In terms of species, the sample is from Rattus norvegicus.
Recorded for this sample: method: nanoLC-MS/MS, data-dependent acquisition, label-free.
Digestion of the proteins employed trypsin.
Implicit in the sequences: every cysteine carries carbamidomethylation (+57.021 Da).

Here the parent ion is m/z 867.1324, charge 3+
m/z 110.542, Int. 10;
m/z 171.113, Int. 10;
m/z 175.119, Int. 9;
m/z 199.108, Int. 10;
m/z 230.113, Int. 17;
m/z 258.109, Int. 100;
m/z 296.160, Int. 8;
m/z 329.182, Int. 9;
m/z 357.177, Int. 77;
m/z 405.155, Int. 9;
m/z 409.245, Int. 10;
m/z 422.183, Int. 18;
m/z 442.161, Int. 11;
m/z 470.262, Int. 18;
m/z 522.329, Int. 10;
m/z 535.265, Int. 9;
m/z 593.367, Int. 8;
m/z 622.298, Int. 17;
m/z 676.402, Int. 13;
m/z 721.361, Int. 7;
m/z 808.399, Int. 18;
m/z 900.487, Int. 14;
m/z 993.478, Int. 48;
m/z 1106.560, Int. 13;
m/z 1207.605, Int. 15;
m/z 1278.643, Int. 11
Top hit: [+43.0058]-DVVLTQTPPTLLATIGQSVSISCR, 0.90
Modifications: carbamylation on the N-terminus | Elemental formula: C111H191N31O38S | Error: +2.6 ppm | Matched intensity: 93% | Bond coverage: 14 of 23 | Taxon: Rattus norvegicus
Interpreted peaks: internal IG 171.113, y1 175.119, internal TP 199.108, a2 230.113, b2 258.109, internal TPP 296.160, a3 329.182, b3 357.177, y3-17 405.155, internal PPTL 409.245, y3 422.183, b4 470.262, internal PPTLL 522.329, y4 535.265, internal PPTLLA 593.367, y5 622.298, y6 721.361, y7 808.399, y17(2+) 900.487, y9 993.478, y10 1106.560, y11 1207.605, y12 1278.643